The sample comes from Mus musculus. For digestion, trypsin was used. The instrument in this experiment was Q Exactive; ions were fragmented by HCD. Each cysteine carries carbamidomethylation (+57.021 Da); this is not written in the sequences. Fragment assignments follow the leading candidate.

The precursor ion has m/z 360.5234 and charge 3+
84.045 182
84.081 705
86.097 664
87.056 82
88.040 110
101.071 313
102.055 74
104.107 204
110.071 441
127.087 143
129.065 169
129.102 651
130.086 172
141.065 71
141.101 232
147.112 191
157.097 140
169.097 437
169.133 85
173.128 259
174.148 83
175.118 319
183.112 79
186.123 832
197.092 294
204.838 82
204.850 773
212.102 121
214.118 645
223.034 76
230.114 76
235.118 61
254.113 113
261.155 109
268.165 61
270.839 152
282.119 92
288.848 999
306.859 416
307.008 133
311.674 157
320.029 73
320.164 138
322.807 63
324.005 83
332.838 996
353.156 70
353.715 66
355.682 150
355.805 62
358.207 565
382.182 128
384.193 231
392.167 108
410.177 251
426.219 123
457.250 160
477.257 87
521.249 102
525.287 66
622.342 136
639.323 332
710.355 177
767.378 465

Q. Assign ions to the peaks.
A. y1 (147.11), y2 (261.16), y3 (358.21), y6 (639.32), y6++ (320.16), y7 (710.36), y7++ (355.68), y8 (767.38), y8++ (384.19), b2 (214.12), y1-H2O (129.10), y1-NH3 (130.09), y4-H2O (477.26), b2-NH3 (197.09), a2 (186.12), int(GSH) (282.12), int(AGSH) (353.16), imm. K-NH3 (84.08), imm. N (87.06), imm. H (110.07)

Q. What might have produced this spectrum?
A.
1. VNVGAGSHPNK 99%

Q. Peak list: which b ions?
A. b2.

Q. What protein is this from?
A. Filamin-A (Flna, Q8BTM8), residues 761 to 771.

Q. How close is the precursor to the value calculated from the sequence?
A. The theoretical value, m/z 360.5246, yields a relative error of -3.3 ppm.